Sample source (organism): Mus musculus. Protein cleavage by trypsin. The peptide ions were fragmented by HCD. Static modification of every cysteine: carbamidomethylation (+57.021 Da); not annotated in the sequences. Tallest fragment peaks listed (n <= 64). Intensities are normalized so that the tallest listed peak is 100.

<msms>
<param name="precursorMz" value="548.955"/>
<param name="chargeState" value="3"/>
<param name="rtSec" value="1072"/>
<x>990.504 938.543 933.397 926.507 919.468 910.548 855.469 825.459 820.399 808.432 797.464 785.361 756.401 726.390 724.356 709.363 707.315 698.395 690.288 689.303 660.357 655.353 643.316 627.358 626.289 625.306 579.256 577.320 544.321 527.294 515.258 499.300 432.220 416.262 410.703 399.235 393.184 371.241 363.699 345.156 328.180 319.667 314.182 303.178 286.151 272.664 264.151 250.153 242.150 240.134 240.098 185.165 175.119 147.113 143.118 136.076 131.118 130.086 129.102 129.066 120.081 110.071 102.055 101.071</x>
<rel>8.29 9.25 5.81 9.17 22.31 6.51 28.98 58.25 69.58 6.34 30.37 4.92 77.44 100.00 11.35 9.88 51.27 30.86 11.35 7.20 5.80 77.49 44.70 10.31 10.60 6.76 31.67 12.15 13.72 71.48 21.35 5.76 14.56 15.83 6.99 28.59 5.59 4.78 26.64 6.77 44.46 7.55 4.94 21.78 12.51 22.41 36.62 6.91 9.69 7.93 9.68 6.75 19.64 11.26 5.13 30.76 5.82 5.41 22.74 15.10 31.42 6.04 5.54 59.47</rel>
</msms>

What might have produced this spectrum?
RELQQAVLQM[Oxidation]EQR 99%

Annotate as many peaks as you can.
immonium Q 101.071
immonium E 102.055
y1 175.119
int LQ 242.150
b4++ 264.151
b2 286.151
y2 303.178
b5-NH3++ 319.667
b5++ 328.180
y5-H2O++ 345.156
b6++ 363.699
a3 371.241
b3 399.235
y6++ 410.703
y3 432.220
a4 499.300
y4-CH4SO 515.258
b4 527.294
y4 579.256
a5 627.358
y5-CH4SO 643.316
b5 655.353
y5-H2O 689.303
y5-NH3 690.288
a6 698.395
y5 707.315
b6-NH3 709.363
b6 726.390
y6-CH4SO 756.401
a7 797.464
b7-NH3 808.432
y6 820.399
b7 825.459
y7-CH4SO 855.469
a8 910.548
y7 919.468
y8-CH4SO 926.507
b8 938.543
y8 990.504